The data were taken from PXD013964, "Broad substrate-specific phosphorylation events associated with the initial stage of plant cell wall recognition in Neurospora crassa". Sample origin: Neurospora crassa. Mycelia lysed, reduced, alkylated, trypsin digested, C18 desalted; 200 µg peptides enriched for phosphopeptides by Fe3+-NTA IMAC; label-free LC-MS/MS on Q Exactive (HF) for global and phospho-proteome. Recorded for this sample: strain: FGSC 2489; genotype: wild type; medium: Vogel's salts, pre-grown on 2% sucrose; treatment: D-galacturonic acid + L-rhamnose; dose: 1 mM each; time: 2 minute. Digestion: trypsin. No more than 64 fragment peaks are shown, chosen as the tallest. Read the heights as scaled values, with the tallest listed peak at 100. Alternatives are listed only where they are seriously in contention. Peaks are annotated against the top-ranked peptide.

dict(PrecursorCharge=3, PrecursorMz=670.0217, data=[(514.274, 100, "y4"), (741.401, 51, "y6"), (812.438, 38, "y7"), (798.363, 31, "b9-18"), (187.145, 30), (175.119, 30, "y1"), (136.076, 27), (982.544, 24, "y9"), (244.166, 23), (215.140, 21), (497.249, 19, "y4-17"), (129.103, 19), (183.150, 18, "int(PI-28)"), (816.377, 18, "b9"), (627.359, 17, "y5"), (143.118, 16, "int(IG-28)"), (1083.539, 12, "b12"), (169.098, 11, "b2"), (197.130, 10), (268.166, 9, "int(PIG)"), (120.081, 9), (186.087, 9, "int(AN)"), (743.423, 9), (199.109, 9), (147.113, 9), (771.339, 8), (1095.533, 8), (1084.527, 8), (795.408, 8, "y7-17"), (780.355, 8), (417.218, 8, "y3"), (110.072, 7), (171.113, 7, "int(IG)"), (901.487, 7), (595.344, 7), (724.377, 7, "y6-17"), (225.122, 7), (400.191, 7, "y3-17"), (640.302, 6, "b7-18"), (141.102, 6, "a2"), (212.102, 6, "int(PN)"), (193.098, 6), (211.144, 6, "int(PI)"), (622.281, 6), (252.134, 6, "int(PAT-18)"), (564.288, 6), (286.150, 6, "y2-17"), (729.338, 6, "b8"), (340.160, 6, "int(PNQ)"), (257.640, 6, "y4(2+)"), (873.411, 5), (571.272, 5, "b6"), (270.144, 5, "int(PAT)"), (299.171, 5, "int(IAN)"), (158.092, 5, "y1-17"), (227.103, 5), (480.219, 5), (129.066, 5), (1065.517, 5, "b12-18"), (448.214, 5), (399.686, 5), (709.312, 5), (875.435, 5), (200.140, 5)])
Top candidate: APATTESASPIGIANLPNQR
Posterior probability: 99%
Modified residues: none
Monoisotopic mass: 2007.0385 Da
Error: +2.4 ppm
Share of listed intensity explained: 64%
Bonds covered: 12 of 19
From protein: Cell division control protein 12 (NCU03795, Q1K7H5)
Neutral mass: 2007.043 Da
Stretches of unproven order: A1-P2, A3-E6, S7-A8, P10-I11, N18-Q19